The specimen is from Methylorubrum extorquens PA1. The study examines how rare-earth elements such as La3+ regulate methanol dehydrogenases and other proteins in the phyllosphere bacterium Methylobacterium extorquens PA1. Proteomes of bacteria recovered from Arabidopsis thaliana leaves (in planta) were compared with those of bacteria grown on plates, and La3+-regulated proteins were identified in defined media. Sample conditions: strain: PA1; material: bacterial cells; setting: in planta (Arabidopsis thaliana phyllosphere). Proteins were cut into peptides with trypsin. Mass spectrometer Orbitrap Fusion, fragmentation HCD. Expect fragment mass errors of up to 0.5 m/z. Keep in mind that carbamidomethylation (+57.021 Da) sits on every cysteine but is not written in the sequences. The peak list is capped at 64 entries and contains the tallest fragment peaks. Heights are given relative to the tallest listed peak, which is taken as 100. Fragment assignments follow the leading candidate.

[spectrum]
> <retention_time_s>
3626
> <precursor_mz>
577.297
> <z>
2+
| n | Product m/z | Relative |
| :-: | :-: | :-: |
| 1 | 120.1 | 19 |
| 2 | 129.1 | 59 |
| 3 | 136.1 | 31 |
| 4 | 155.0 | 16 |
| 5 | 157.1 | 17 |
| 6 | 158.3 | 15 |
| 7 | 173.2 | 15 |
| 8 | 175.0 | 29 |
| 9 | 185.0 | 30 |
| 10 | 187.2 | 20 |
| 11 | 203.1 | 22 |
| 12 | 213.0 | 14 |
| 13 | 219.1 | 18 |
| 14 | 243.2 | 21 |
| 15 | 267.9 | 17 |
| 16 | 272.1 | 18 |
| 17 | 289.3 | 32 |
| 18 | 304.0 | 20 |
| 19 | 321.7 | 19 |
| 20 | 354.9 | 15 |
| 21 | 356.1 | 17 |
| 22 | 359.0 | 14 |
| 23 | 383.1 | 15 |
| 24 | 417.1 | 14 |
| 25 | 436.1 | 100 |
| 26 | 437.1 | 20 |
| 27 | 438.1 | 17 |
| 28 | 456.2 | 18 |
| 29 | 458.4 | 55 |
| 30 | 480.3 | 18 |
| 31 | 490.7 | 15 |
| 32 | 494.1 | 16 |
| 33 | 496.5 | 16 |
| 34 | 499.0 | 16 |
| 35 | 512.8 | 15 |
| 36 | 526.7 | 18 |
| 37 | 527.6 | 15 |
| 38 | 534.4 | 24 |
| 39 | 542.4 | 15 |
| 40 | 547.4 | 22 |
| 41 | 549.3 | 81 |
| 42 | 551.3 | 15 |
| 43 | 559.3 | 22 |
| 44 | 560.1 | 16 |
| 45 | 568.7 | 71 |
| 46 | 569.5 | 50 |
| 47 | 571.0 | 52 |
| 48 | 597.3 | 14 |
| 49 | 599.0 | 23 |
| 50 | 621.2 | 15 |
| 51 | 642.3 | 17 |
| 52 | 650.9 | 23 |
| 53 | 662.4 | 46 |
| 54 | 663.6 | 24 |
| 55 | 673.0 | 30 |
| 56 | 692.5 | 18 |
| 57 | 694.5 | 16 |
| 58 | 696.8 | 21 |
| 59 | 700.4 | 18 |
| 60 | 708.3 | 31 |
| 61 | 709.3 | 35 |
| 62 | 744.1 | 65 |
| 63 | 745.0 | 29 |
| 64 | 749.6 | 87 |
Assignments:
ion	m/z
y3	289.3
y4	436.1
y5	549.3
y6	662.4
y7	749.6
b2	203.1
b3	304.0
y1-H2O	157.1
b2-H2O	185.0
b7-H2O	700.4
y1 or a2	175.0
p-H2O^2	568.7
immonium F	120.1
y4 isotope	437.1
y6 isotope	663.6
Peptide call: SDTTSLLFGGR 99%
Modified residues: none | Elemental formula: C49H80N14O18 | Calculated monoisotopic mass: 1152.5775 Da | Explained intensity: 36% | Backbone bonds with an ion: 7 of 10 | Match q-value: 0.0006 | Precursor neutral mass: 1152.579 Da | Stretches of unproven order: S1-D2, G9-R11